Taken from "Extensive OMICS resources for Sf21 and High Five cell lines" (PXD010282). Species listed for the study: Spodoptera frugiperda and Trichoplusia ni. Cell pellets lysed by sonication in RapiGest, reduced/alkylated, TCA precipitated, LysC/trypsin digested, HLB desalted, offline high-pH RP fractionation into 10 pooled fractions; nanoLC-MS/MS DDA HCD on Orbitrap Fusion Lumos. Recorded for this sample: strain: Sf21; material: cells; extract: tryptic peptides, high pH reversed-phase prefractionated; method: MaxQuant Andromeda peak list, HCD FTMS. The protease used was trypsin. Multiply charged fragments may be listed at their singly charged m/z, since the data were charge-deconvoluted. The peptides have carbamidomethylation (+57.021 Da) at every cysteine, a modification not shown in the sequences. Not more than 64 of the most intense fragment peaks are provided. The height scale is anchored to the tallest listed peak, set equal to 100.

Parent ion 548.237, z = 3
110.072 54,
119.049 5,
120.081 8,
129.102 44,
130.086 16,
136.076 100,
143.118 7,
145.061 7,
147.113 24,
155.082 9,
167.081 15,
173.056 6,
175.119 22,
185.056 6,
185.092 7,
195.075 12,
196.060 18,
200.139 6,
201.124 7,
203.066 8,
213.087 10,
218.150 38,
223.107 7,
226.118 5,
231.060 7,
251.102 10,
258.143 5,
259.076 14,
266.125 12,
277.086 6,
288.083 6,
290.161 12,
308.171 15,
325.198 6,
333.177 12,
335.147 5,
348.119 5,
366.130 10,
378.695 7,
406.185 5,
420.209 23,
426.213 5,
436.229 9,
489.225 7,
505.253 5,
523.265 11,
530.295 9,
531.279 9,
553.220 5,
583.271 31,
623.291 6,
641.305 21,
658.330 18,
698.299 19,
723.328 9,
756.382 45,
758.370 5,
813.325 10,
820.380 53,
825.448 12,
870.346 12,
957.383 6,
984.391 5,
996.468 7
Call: GLHQSYSGN(deam)DYSDAK 99%
Calculated mass: 1641.6907 Da
Intensity explained: 59%
Peak assignments:
imm(Y) 136.076
imm(H) 110.072
y1-H2O 129.102
y2 218.150
y5 583.271
y1 147.113
y4 420.209
y6 698.299
y1-NH3 130.086
b3 308.171
b3-H2O 290.161
y8 870.346
internal-HQ 266.125
y3 333.177
b5 523.265
internal-SY 251.102
y7 813.325
internal-DYS 366.130
b4 436.229
internal-SD 203.066
y2-NH3 201.124
internal-N(deam)D 231.060
internal-SY-CO 223.107
a2 143.118
internal-SG 145.061
y9 957.383
internal-GN(deam)D 288.083
internal-GN(deam) 173.056
internal-SD-H2O 185.056
y2-H2O 200.139
b5-H2O 505.253
internal-DYS-H2O 348.119